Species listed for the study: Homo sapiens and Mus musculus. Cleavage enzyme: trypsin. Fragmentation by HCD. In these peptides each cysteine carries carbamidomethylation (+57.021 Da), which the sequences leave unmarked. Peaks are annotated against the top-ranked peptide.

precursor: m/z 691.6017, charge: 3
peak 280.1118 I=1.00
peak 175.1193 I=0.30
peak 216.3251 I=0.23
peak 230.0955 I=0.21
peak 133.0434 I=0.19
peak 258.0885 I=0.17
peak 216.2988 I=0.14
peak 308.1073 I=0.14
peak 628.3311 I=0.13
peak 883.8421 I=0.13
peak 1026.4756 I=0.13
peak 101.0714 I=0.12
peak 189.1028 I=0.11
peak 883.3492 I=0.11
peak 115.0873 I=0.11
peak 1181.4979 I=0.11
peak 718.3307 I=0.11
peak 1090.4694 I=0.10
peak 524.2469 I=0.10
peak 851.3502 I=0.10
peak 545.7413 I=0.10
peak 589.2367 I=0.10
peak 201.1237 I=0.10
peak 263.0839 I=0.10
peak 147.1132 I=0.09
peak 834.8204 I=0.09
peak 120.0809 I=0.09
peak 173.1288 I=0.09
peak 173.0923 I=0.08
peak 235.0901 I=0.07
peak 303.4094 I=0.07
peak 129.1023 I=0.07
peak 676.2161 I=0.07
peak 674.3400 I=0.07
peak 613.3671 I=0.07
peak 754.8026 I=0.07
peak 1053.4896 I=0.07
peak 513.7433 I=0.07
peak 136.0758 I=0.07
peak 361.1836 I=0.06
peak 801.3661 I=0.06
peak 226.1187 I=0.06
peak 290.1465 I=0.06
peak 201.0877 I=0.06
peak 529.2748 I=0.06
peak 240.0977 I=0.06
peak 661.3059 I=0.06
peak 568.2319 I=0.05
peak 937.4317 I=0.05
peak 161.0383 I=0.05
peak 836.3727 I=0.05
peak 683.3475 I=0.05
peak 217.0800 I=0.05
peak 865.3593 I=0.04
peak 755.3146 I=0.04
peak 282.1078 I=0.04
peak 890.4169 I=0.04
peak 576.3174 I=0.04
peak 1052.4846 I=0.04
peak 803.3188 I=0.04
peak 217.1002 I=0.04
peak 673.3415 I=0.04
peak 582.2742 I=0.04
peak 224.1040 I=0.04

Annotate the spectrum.
Q immonium (101.07), F immonium (120.08), a1+ (133.04), Y immonium (136.08), y1+ (175.12), internal PQ (226.12), a2+ (280.11), y2+ (290.15), b2+ (308.11), y3+ (361.18), y9-CH4SO++ (513.74), y4+ (524.25), y9++ (545.74), y16+++ (589.24), y5+ (661.31), y6+ (718.33), y14++ (754.80), y7-CH4SO+ (801.37), y15++ (834.82), y16-CH4SO++ (851.35), y7+ (865.36), y16++ (883.35), y9-CH4SO+ (1026.48), y9+ (1090.47)

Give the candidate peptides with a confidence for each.
CFPCGSGGCPQM(ox)GHYADR (99%)